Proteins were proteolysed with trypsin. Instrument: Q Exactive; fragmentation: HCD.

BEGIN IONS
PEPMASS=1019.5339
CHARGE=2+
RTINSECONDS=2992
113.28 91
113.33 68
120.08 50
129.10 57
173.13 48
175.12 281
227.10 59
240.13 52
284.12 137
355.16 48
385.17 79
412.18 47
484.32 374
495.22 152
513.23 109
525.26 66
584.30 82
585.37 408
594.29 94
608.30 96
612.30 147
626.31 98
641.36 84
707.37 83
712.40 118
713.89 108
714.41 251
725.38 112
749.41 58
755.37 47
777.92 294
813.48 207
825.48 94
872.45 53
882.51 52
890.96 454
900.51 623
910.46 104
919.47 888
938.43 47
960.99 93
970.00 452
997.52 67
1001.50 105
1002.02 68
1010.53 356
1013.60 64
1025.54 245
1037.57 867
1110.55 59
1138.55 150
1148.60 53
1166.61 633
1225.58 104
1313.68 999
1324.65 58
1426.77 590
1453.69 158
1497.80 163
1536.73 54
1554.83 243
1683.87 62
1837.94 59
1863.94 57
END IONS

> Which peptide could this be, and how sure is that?
1. VTGPEGALFEHSVETPLVR	high

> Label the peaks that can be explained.
y1+ = 175.12 | y4+ = 484.32 | y5+ = 585.37 | y6+ = 714.41 | y7+ = 813.48 | y8+ = 900.51 | y9+ = 1037.57 | y10+ = 1166.61 | y11+ = 1313.68 | y12+ = 1426.77 | y12++ = 713.89 | y13+ = 1497.80 | y13++ = 749.41 | y14+ = 1554.83 | y14++ = 777.92 | y15+ = 1683.87 | y16++ = 890.96 | y17+ = 1837.94 | y17++ = 919.47 | y18++ = 970.00 | b7+ = 612.30 | b8+ = 725.38 | b9+ = 872.45 | b10+ = 1001.50 | b11+ = 1138.55 | b12+ = 1225.58 | b13+ = 1324.65 | b14+ = 1453.69 | b18+ = 1863.94 | y8-H2O+ = 882.51 | y10-H2O+ = 1148.60 | y17-H2O++ = 910.46 | y18-H2O++ = 960.99 | b3-H2O+ = 240.13 | b7-H2O+ = 594.29 | b8-H2O+ = 707.37 | b15-H2O+ = 1536.73 | a2+ = 173.13 | a7+ = 584.30 | a11+ = 1110.55 | prec-H2O++ = 1010.53 | PE internal = 227.10 | GPE internal = 284.12 | PEGA internal = 355.16 | TGPE internal = 385.17 | Imm-F = 120.08

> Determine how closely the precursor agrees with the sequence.
The mass error is +0.1 ppm, as the calculated m/z is 1019.5338.

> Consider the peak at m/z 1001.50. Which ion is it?
For m/z 1001.50, the assignment is b10+: the first 10 residues (VTGPEGALFE), charge 1+.

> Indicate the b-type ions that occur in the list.
b7, b8, b9, b10, b11, b12, b13, b14 and b18.

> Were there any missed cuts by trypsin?
The peptide contains none.